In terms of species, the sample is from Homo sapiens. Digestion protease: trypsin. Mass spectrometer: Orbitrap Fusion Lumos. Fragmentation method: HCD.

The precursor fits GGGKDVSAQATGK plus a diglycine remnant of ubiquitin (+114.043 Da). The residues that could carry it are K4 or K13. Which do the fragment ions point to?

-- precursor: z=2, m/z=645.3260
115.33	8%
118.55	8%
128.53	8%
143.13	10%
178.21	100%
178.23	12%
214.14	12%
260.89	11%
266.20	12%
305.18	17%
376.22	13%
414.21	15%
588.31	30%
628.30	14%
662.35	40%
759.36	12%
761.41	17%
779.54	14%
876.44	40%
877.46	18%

On the basis of y7 at 662.35, y8 at 761.41 and y9 at 876.44, the site that fits is K4, not K13. The site turns out to be K4: GGGK[GG]DVSAQATGK.

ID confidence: 0.99
Marked peaks: 305.18 y3, 376.22 y4, 414.21 b4, 588.31 y11^2, 628.30 b6, 662.35 y7, 761.41 y8, 876.44 y9